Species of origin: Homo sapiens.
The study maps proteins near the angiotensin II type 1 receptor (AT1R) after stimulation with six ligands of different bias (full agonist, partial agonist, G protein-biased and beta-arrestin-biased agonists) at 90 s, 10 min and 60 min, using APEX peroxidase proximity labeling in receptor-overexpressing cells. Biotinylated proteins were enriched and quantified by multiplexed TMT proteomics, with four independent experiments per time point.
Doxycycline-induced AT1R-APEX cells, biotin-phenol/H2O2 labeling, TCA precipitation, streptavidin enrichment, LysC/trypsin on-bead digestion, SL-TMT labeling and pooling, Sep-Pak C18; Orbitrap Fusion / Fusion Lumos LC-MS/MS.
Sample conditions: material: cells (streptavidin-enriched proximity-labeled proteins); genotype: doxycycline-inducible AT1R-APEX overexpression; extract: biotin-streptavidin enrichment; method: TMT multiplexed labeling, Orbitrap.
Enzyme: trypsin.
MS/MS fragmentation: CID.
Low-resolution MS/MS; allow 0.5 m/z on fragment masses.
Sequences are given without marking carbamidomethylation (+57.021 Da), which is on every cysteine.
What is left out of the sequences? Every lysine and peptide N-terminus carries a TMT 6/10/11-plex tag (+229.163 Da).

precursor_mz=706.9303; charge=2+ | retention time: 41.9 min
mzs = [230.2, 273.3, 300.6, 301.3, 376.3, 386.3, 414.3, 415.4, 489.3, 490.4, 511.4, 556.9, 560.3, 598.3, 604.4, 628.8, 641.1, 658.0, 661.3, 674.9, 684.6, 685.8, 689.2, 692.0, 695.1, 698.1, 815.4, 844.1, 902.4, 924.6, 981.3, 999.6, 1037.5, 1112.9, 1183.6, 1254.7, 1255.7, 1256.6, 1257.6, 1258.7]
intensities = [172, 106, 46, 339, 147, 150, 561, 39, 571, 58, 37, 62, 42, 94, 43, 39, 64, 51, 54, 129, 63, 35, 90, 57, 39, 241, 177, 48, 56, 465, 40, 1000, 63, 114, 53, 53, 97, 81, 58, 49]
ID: ALPSPNDLK (prob. 99%)
Mods: only the fixed ones
Elemental formula: C58[13C]8H111N13[15N]2O18
Mass error: +1.4 ppm
Matched intensity: 76%
Backbone bonds with an ion: 7 of 8
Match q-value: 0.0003
Species: Homo sapiens
Precursor neutral mass: 1411.846 Da
Order not fixed by the main ion series: P5-N6
Fragment ions:
376.3  y1
489.3  y2
604.4  y3
815.4  y5
902.4  y6
999.6  y7
1112.9  y8
556.9  y8²⁺
301.3  b1
414.3  b2
511.4  b3
598.3  b4
924.6  b7
1037.5  b8
273.3  a1
386.3  a2
698.1  precursor-H2O²⁺
415.4  b2 iso1
490.4  y2 iso1